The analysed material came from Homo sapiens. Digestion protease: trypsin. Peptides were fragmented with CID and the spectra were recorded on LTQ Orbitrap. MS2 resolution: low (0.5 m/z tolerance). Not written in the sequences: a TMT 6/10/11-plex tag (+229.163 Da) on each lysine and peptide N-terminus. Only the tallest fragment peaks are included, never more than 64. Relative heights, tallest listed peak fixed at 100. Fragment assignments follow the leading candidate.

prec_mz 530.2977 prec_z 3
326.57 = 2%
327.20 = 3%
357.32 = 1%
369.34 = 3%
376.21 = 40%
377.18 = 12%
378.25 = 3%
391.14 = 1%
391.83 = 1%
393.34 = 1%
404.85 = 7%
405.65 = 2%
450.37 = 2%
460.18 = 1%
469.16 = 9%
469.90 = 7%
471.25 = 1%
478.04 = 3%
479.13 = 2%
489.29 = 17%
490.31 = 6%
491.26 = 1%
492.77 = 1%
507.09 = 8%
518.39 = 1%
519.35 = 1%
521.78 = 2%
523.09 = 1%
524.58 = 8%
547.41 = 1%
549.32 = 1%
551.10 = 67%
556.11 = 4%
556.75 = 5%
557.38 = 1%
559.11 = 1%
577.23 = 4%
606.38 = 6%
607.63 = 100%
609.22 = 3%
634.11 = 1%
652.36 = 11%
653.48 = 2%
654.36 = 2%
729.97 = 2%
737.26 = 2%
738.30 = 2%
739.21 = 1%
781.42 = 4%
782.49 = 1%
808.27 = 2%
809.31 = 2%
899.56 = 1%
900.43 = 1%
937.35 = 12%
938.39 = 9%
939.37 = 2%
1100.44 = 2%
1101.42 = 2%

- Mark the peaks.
  y(1) +K (376.21), y(2) +L (489.29), y(3) +Y (652.36), y(3)²⁺ (326.57), y(4) +E (781.42), y(7)²⁺ +QMA (556.75), b(3) +TFQ (606.38), b(4) +M (737.26), b(4)²⁺ (369.34), b(5) +A (808.27), b(5)²⁺ (404.85), b(6) +E (937.35), b(6)²⁺ (469.16), b(7) +Y (1100.44), b(7)²⁺ (551.10), b(8)²⁺ +L (607.63), precursor-H2O³⁺ (524.58), y(1) iso1 (377.18), y(2) iso1 (490.31), y(3) iso1 (653.48), y(4) iso1 (782.49), b(6) iso1 (938.39), b(7) iso1 (1101.42)

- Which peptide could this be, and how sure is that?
  TFQMAEYLK [secure, 99%]

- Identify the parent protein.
  Replication factor C subunit 2 (RFC2, P35250), residues 305 to 313.

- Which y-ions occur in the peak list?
  y1, y2, y3, y4 and y7.

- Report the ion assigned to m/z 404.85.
  The signal at m/z 404.85 corresponds to b(5)²⁺, namely the first 5 residues (TFQMA), charge 2+.

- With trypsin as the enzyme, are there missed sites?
  Zero.